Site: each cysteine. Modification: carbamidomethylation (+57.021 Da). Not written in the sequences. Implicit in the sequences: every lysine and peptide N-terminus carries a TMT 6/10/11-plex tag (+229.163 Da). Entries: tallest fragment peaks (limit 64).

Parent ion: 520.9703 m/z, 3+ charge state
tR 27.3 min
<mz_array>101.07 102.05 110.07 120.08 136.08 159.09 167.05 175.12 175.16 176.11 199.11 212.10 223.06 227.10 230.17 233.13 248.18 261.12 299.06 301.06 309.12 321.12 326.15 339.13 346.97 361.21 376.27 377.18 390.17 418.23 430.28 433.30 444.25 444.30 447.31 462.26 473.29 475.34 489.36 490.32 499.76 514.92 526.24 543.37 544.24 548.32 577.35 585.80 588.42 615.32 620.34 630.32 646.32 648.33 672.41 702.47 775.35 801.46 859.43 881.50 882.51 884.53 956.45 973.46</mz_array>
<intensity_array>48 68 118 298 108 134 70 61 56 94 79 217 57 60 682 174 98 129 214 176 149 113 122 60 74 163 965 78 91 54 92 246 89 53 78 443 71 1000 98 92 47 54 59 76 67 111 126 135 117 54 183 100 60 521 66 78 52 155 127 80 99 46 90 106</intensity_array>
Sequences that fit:
* MTWPNNIVK	99%
Chemical formula: C66[13C]8H119N15[15N]2O17S; Precursor mass error: -0.6 ppm; Bonds covered: 7 of 8
What each peak is: 376.27 y1, 475.34 y2, 588.42 y3, 702.47 y4, 361.21 b1, 462.26 b2, 648.33 b3, 859.43 b5, 973.46 b6, 444.25 b2-H2O, 630.32 b3-H2O, 956.45 b6-NH3, 620.34 a3, 212.10 internal-PN, 326.15 internal-PNN, 159.09 immonium W, 230.17 cleaved tag

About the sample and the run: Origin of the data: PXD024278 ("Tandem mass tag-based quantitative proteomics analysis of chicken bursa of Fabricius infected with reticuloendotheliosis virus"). This one is from Gallus gallus. Conditions of this sample: strain: specific-pathogen-free chicken; material: bursa of Fabricius; fraction: 5. Digestion protease: trypsin. Which instrument and fragmentation? Q Exactive Plus and HCD.